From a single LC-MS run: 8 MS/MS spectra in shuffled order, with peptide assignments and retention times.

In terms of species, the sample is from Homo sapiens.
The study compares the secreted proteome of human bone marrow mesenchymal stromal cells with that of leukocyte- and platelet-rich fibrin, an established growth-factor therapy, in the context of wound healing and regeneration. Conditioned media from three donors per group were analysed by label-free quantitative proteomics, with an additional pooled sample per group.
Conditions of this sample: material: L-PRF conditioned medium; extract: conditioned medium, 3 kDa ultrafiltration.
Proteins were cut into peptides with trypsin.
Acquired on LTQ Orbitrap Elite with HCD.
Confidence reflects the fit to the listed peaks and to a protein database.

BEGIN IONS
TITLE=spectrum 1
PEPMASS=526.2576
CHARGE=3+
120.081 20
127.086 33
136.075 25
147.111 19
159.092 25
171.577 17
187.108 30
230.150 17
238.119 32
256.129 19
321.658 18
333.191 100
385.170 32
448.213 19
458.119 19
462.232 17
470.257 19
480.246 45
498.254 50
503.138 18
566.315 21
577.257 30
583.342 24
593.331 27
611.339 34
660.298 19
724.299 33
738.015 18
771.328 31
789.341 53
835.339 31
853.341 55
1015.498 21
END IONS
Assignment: GPTELLIEM[Oxidation]EDWK
Match probability: 99%
Annotated peaks:
333.191 y2
853.341 y6
789.341 y6-CH4SO
498.254 b5
480.246 b5-H2O
611.339 b6
127.086 a2
724.299 y5
385.170 b4
238.119 b3-H2O
835.339 y6-H2O
577.257 y4
593.331 b6-H2O
159.092 imm. W
583.342 a6
470.257 a5
660.298 y5-CH4SO
256.129 b3
147.111 y1
448.213 y3
Eluted at 117.7 min

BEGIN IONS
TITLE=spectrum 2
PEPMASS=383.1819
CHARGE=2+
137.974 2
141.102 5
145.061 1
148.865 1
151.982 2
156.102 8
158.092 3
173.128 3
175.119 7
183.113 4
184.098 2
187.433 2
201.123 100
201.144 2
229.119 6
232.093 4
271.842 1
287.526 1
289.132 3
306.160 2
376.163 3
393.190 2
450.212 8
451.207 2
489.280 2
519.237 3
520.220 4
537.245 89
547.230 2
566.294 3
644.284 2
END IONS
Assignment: DISGSMR
Match probability: 99%
Annotated peaks:
201.123 a2
537.245 y5
450.212 y4
175.119 y1
229.119 b2
520.220 y5-NH3
232.093 internal SGS
158.092 y1-NH3
289.132 y2-NH3
376.163 y3-NH3
519.237 y5-H2O
306.160 y2
393.190 y3
145.061 internal SG
Eluted at 24.9 min

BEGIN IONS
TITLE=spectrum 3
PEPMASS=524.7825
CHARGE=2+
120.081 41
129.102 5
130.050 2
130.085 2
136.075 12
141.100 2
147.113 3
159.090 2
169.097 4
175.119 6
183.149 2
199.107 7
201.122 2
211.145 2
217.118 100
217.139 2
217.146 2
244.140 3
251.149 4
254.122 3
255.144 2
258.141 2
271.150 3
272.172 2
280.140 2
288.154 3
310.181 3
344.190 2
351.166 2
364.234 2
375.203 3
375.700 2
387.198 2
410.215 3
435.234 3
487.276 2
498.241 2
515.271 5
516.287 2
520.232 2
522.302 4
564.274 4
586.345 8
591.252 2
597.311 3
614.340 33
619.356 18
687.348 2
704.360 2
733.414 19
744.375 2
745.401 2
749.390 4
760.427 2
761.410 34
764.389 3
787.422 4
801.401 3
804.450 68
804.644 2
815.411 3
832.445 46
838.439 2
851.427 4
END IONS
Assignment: RNPFVFAPT
Match probability: 98%
Annotated peaks:
217.118 y2
804.450 a7
832.445 b7
120.081 imm. F
761.410 b6
614.340 b5
733.414 a6
586.345 a5
199.107 y2-H2O
515.271 b4
169.097 internal AP
288.154 y3
271.150 b2
597.311 b5-NH3
815.411 b7-NH3
254.122 b2-NH3
141.100 internal AP-CO
516.287 y5-H2O
744.375 b6-NH3
258.141 b4++
498.241 b4-NH3
487.276 a4
Eluted at 77.3 min

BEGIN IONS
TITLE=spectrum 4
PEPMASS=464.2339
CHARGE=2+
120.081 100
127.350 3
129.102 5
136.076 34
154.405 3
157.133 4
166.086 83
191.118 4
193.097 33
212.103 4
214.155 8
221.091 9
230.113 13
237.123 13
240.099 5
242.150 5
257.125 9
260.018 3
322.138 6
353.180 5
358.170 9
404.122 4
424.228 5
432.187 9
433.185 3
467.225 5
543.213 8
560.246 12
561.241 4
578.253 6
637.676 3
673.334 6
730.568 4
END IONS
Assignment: GYTQQLAF
Match probability: 98%
Annotated peaks:
120.081 imm. F
166.086 y1
136.076 imm. Y
193.097 a2
237.123 y2
230.113 internal TQ
560.246 b5-H2O
358.170 internal TQQ
432.187 b4-H2O
221.091 b2
257.125 internal QQ
214.155 internal QL-CO
322.138 b3
673.334 b6-H2O
578.253 b5
242.150 internal QL
212.103 internal TQ-H2O
Eluted at 88.1 min

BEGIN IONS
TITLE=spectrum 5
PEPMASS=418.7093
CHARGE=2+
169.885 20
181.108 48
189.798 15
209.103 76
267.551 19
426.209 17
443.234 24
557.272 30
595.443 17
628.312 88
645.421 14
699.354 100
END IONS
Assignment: HAANPNGR
Match probability: 99%
Annotated peaks:
699.354 y7
628.312 y6
209.103 b2
181.108 a2
557.272 y5
443.234 y4
426.209 y4-NH3
Eluted at 20.5 min

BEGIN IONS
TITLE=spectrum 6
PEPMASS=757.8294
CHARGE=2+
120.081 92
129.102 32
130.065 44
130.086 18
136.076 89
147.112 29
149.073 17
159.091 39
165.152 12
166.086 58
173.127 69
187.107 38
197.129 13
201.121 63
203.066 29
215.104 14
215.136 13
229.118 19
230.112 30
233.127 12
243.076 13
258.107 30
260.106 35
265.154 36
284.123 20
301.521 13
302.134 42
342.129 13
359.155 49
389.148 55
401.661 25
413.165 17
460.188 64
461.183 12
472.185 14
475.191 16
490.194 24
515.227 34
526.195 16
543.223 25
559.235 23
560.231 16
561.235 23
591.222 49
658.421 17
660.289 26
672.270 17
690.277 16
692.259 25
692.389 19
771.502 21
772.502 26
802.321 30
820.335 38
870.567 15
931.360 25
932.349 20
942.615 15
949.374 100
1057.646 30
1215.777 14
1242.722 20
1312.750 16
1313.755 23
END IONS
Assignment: MQEAMTQEVSDVF
Match probability: 99%
Annotated peaks:
949.374 b8
120.081 imm. F
460.188 b4
166.086 y1
389.148 b3
359.155 internal TQE
591.222 b5
302.134 internal VSD
820.335 b7
265.154 y2
260.106 b2
802.321 b7-H2O
931.360 b8-H2O
490.194 internal MTQE
284.123 internal VSD-H2O
932.349 b8-NH3
243.076 b2-NH3
Eluted at 114.9 min

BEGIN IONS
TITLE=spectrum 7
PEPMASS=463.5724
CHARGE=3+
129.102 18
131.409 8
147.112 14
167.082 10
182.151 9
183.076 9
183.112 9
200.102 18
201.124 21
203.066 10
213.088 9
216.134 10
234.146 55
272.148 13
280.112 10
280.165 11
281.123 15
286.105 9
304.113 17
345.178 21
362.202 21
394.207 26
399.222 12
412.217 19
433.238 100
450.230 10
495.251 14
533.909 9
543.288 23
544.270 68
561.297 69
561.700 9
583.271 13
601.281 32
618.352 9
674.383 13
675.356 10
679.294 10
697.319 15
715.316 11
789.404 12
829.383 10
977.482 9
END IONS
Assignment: GGPSLTSDLQAQSK
Match probability: 99%
Annotated peaks:
433.238 y4
561.297 y5
544.270 y5-NH3
234.146 y2
601.281 internal PSLTSD
394.207 b5-H2O
543.288 y5-H2O
345.178 y3-NH3
201.124 internal SL
362.202 y3
412.217 b5
129.102 y1-H2O
200.102 internal QA
304.113 internal TSD
281.123 b4-H2O
697.319 b8-H2O
495.251 b6-H2O
147.112 y1
272.148 y5-H2O++
674.383 y6
789.404 y7
399.222 internal PSLT
715.316 b8
216.134 y2-H2O
203.066 internal SD
977.482 y9
183.112 internal SL-H2O
286.105 internal TSD-H2O
Eluted at 41.6 min

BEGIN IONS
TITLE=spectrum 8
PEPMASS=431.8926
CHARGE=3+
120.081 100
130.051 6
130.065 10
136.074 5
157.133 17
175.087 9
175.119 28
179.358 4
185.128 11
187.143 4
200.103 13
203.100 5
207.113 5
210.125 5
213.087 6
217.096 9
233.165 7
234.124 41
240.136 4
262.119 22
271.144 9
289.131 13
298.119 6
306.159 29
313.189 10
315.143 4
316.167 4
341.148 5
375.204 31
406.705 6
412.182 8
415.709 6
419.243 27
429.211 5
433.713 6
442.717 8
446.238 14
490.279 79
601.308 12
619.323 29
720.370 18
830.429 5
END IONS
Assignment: NFLAQTEALMR
Match probability: 99%
Annotated peaks:
120.081 imm. F
490.279 y4
234.124 a2
375.204 b3
619.323 y5
306.159 y2
175.119 y1
419.243 y3
262.119 b2
720.370 y6
157.133 internal LA-CO
446.238 b4
200.103 internal AQ
289.131 y2-NH3
601.308 y5-H2O
185.128 internal LA
313.189 internal LAQ
415.709 y7-H2O++
210.125 y3++
429.211 b4-NH3
316.167 internal ALM
Eluted at 99.6 min